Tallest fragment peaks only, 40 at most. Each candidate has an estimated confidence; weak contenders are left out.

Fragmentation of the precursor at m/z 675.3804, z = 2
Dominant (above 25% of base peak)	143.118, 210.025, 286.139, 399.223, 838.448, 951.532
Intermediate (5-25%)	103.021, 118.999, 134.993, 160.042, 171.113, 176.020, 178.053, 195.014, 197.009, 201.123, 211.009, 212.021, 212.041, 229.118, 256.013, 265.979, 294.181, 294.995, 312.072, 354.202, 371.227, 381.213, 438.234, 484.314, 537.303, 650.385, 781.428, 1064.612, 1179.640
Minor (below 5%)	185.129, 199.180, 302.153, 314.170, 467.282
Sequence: GLDLLGMIVGSFK [0.99]
Modified residues: none; Elemental formula: C62H104N14O17S; Theoretical neutral mass: 1348.7425 Da; Precursor error: +2.8 ppm; Protein: PvdL (pvdL, Q9I157); Taxon: Pseudomonas aeruginosa; Precursor neutral mass: 1348.746 Da
Fragment annotation: y8 838.448, b3 286.139, y9 951.532, a2 143.118, b4 399.223, b2 171.113, y4 438.234, y5 537.303, a4 371.227, y7 781.428, y6 650.385, y11 1179.640, internal-LD-CO 201.123, y3 381.213, internal-LD 229.118, y10 1064.612, y2 294.181, internal-LGM 302.153

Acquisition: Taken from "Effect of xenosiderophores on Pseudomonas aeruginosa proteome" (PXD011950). The sample comes from Pseudomonas aeruginosa PAO1. Sample details: strain: PAO1; material: cell lysate; medium: iron-starvation medium. Protease for the digest: trypsin. Spectra were acquired on Q Exactive.